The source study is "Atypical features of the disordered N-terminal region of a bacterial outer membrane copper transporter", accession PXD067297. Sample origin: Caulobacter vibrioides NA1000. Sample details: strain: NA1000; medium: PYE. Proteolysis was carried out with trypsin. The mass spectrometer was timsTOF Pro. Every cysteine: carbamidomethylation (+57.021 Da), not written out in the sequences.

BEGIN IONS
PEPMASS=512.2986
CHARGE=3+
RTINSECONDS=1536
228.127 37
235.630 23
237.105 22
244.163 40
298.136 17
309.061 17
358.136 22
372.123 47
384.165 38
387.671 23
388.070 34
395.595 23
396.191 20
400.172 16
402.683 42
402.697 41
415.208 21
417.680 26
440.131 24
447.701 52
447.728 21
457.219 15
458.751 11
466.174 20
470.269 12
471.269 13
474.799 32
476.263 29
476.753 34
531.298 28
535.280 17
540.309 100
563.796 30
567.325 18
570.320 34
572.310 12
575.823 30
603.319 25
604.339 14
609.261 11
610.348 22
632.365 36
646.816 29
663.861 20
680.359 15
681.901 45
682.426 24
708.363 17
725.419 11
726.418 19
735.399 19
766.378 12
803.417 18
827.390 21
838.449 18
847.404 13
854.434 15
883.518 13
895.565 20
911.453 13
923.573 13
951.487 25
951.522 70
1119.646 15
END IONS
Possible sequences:
1. ATVIAKPEAIAPEPK	99%
Backbone bonds with an ion: 8 of 14
Protein match: histidine kinase (chvG, A0A0H3C4S8)
Position in protein: 2-16
Protein's organism: Caulobacter vibrioides
Order not shown by the fragments: A1-T2, P7-E8, A9-A11, P12-E13, P14-K15
What each peak is:
mz,ion
244.163,y2
470.269,y4
235.630,y4++
725.419,y7
951.522,y9
476.263,y9++
540.309,y10++
575.823,y11++
632.365,y12++
681.901,y13++
531.298,y10-H2O++
567.325,y11-NH3++